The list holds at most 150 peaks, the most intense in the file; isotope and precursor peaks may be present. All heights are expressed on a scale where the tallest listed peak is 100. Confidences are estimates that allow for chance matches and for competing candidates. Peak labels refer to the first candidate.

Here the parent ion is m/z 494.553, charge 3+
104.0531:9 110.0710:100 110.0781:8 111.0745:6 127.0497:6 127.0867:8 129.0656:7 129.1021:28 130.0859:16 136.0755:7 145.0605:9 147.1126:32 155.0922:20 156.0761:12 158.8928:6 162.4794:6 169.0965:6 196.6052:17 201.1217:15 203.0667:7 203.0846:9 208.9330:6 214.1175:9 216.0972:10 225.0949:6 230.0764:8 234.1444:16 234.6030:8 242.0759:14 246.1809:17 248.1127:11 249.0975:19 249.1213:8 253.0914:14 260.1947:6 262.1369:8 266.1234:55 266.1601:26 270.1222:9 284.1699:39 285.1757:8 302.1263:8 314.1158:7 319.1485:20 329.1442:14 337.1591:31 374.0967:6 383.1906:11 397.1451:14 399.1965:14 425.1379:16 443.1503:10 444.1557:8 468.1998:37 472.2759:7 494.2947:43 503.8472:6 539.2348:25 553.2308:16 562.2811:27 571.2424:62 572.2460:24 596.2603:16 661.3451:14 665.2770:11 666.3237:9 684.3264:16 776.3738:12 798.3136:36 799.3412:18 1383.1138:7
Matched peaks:
110.0710,Imm-H
571.2424,y5+
266.1234,b2+
284.1699,y2+
468.1998,b4+
798.3136,b8+
147.1126,y1+
337.1591,b3+
129.1021,y1-H2O+
266.1601,y2-H2O+
539.2348,b5+
572.2460,y5+ iso1
319.1485,b3-H2O+
249.0975,b2-NH3+
684.3264,y6+
425.1379,int. GDDH
596.2603,b6+
130.0859,y1-NH3+
553.2308,y5-H2O+
399.1965,y3+
253.0914,int. DH
665.2770,b7-H2O+
248.1127,b2-H2O+
216.0972,int. AGS
145.0605,int. GS
203.0846,int. AM
270.1222,b5++
666.3237,y6-H2O+
104.0531,Imm-M
234.6030,b4++
285.1757,y2+ iso1
129.0656,int. AG
203.0667,int. SD
225.0949,int. DH-CO
127.0497,int. GS-H2O
111.0745,Imm-H iso1
Putative IDs:
1) HQAMAGSDIGDDHK [0.99]
Elemental formula: C59H92N20O23S
Theoretical neutral mass: 1480.6365 Da
Intensity explained: 65%
Cleavages seen: 10 of 13
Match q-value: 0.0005
Observed mass: 1480.637 Da
Order not shown by the fragments: H1-Q2, S7-D8, G10-D11
Further peaks fit a co-eluting peptide: VNDVGSGDVK, 2+, precursor 495.25. Ions: b2+ 214.1175, y2+ 246.1809, b3+ 329.1442, y6+ 562.2811, y7+ 661.3451, y8+ 776.3738

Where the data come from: The protease here was trypsin. The fragmentation method was HCD, and the measurements were made on Q Exactive.